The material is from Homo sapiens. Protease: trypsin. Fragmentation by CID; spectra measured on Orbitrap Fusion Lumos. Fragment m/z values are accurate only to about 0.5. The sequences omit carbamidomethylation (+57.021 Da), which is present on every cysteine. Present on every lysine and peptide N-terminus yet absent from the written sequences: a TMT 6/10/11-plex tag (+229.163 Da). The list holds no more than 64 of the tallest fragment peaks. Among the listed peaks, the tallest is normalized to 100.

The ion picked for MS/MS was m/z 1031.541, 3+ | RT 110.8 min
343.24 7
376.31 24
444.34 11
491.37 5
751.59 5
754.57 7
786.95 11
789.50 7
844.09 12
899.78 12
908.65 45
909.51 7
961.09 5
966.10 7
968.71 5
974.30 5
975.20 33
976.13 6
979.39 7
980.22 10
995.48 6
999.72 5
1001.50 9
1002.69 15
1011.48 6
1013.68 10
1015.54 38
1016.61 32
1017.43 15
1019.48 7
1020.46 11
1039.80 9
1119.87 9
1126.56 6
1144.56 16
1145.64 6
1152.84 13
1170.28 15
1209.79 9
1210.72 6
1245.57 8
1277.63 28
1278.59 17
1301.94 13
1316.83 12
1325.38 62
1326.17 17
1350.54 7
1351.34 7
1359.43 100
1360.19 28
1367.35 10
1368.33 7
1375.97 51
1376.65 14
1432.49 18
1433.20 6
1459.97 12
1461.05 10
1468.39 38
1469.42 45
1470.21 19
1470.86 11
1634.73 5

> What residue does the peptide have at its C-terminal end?
K (lysine).

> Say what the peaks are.
376.31 → y1+ +K
491.37 → y2+ +D
789.50 → y5+ +NAL
1015.54 → y7+ +PE
1144.56 → y8+ +E
751.59 → y9++ +K
786.95 → y10++ +A
844.09 → y11++ +N
908.65 → y12++ +E
1119.87 → y15++ +FCD
1170.28 → y16++ +T
1325.38 → y19++ +PNV
1375.97 → y20++ +T
343.24 → b1+ +I
444.34 → b2+ +T
754.57 → b5+ +PNV
1002.69 → b7+ +TF
1277.63 → b9+ +CD
975.20 → b13++
1039.80 → b14++ +E
1152.84 → b16++ +PE
1209.79 → b17++ +N
1245.57 → b18++ +A
1301.94 → b19++ +L
1359.43 → b20++ +D
1126.56 → y8-H2O+
1278.59 → b9+ 13C

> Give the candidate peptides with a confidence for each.
ITPNVTFCDENAKEPENALDK
Confidence: 99%

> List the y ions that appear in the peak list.
y1, y2, y5, y7, y8, y9, y10, y11, y12, y15, y16, y19 and y20.

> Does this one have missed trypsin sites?
Total missed: 1 (after K13).

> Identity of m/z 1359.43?
The identity of the m/z 1359.43 peak is b20++: the first 20 residues (ITPNVTFCDENAKEPENALD), charge 2+.

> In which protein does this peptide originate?
Transcription elongation factor, mitochondrial (TEFM, Q96QE5), residues 43 to 63.